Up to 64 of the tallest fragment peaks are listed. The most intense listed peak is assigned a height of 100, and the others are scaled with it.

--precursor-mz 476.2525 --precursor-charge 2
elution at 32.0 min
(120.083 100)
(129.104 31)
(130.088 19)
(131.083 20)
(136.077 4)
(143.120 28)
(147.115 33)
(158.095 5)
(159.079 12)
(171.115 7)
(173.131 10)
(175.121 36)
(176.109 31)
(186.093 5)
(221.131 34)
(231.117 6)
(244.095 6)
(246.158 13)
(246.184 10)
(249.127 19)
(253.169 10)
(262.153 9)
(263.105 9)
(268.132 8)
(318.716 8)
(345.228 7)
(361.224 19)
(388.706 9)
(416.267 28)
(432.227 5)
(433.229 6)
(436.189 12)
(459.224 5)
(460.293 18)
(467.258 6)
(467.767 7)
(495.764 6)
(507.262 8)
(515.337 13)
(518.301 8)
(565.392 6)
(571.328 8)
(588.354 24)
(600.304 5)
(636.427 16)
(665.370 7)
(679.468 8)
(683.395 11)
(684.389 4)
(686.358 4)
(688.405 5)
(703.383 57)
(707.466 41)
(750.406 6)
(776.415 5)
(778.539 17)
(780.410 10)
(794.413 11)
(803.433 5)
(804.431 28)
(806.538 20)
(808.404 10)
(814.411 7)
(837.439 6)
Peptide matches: {"FTDQVVSR": "99%"}
Precursor error: +8.7 ppm | Precursor neutral mass: 950.490 Da
Explained peaks:
120.083  imm F
158.095  y1-NH3
175.121  y1
221.131  a2
231.117  b2-H2O
249.127  b2
262.153  y2
361.224  y3
460.293  y4
571.328  y5-NH3
588.354  y5
686.358  y6-NH3
703.383  y6
804.431  y7

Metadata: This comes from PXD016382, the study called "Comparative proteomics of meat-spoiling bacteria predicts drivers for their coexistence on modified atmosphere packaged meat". Sample details: material: bacterial cells; medium: meat simulation medium; time: exponential growth phase. Proteins were proteolysed with trypsin. Precursors were fragmented using HCD; instrument: Q Exactive HF-X.